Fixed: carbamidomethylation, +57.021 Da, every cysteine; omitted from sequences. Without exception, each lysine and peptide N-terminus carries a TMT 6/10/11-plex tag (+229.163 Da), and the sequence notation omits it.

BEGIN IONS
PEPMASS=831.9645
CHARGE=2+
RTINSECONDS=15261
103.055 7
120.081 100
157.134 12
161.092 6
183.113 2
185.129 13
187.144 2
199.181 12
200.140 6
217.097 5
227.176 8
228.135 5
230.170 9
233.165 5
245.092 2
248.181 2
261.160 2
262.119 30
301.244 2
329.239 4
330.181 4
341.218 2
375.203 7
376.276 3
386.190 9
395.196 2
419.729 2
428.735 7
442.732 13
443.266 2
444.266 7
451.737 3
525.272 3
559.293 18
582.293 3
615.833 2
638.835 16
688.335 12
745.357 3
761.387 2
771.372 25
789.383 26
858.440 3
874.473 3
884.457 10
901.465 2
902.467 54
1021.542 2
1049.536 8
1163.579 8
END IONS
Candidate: VDDETLFNLILAA
Match probability: 99%
Modifications: only the fixed ones
Formula: C73[13C]4H124N15[15N]O24
Mass error: +3.9 ppm
Bonds covered: 9 of 12
From protein: SKP1-like protein (EMIHUDRAFT_434598, R1ERE6)
Organism: Emiliania huxleyi
Observed mass: 1661.914 Da
Specificity: one end was not made by the enzyme
Stretches of unproven order: none
Labelled peaks: 120.081 imm F, 157.134 LA-CO internal, 161.092 y2, 185.129 LA internal, 199.181 LI-CO internal, 200.140 NL-CO internal, 227.176 LI internal, 228.135 NL internal, 230.170 cleaved tag, 233.165 LF-CO internal, 261.160 LF internal, 262.119 FN internal, 301.244 a1, 329.239 b1, 341.218 NLI internal, 375.203 LFN internal, 444.266 b2, 559.293 b3, 688.335 b4, 761.387 a5, 771.372 b5-H2O, 789.383 b5, 874.473 a6, 884.457 b6-H2O, 902.467 b6, 1021.542 a7, 1049.536 b7, 1163.579 b8

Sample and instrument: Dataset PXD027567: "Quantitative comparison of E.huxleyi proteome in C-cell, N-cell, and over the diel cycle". In terms of species, the sample is from Emiliania huxleyi. Enzyme: trypsin. The mass spectrometer used was Q Exactive HF, with HCD as the fragmentation method.